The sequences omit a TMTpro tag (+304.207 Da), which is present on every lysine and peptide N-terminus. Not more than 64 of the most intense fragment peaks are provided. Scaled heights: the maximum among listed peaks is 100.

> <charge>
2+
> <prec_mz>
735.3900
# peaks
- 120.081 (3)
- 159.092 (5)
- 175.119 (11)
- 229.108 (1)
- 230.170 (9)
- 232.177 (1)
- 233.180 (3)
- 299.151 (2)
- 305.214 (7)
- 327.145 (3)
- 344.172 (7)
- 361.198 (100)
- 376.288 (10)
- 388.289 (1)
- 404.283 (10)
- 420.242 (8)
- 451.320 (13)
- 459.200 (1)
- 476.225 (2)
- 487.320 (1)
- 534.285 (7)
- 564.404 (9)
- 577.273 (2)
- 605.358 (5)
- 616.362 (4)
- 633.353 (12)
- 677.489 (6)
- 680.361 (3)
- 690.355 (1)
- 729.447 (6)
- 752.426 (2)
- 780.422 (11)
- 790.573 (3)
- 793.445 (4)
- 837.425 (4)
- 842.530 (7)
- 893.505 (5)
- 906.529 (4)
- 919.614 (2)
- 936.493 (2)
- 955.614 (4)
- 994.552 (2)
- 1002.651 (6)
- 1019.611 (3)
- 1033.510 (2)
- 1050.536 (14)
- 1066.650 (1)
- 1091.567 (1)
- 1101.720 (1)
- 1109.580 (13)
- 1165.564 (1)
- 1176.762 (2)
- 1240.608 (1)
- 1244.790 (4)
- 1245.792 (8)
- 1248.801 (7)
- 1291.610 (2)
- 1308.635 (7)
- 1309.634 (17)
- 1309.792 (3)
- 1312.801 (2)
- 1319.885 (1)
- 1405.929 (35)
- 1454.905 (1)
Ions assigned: 175.119 -> y1 +R, 361.198 -> y2 +W, 476.225 -> y3 +D, 577.273 -> y4 +T, 690.355 -> y5 +L, 837.425 -> y6 +F, 936.493 -> y7 +V, 1050.536 -> y8 +N, 420.242 -> b1 +D, 534.285 -> b2 +N, 633.353 -> b3 +V, 780.422 -> b4 +F, 893.505 -> b5 +L, 994.552 -> b6 +T, 1109.580 -> b7 +D, 344.172 -> y2-NH3, 459.200 -> y3-NH3, 1033.510 -> y8-NH3, 1091.567 -> b7-H2O, 605.358 -> a3, 752.426 -> a4, 120.081 -> Imm-F, 159.092 -> Imm-W, 305.214 -> whole tag
Best hit: DNVFLTDWR (firm, 99%)
Molecular formula: C61[13C]7H101N15[15N]2O19 | Calculated monoisotopic mass: 1468.7635 Da | Precursor mass error: +1.3 ppm | Intensity explained: 52% | Bond coverage: 8 of 8 | Protein: Low-density lipoprotein receptor-related protein 2 (Lrp2, A2ARV4) | Location: 923-931 | Organism: Mus musculus | Order taken from the database: none

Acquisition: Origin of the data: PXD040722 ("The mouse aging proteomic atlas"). The sample material stems from Mus musculus. Conditions of this sample: strain: C57BL/6J; genotype: wild type; mixed in run: ages 6, 15, 24 and 30 months. Peptides were produced with trypsin as the protease. Instrument used: Orbitrap Fusion Lumos.